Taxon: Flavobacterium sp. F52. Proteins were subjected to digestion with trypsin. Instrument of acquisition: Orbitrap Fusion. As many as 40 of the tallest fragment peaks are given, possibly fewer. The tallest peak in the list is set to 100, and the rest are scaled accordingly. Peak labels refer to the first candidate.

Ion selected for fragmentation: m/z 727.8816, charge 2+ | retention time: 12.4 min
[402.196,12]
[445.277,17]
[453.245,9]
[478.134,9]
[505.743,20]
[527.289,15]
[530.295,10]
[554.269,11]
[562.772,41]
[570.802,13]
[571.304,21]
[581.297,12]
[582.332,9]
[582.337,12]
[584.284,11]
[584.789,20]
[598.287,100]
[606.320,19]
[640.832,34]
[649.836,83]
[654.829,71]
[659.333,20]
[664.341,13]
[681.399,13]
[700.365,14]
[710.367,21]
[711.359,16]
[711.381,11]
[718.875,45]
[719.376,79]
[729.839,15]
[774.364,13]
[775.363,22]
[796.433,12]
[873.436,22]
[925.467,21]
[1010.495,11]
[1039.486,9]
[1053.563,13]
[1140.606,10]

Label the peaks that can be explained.
y4	445.277
y5 +H	582.337
y6 +V	681.399
y7 +D	796.433
y8 +E	925.467
y9 +K	1053.563
y9(2+)	527.289
y10 +S	1140.606
y10(2+)	570.802
y11(2+) +A	606.320
y12(2+) +S	649.836
b5	402.196
b6 +K	530.295
b7 +E	659.333
b8 +D	774.364
b9 +V	873.436
b10 +H	1010.495
b10(2+)	505.743
b11(2+) +N	562.772
b12(2+) +A	598.287
b13(2+) +I	654.829
y12-H2O(2+)	640.832
p-H2O(2+)	718.875
p-NH3(2+)	719.376

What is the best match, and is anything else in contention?
GVSASKEDVHNAIK
Probability correct: 99%

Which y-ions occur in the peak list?
y4, y5, y6, y7, y8, y9, y10, y11 and y12.

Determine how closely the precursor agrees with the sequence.
Expected m/z 727.8835; deviation -2.7 ppm.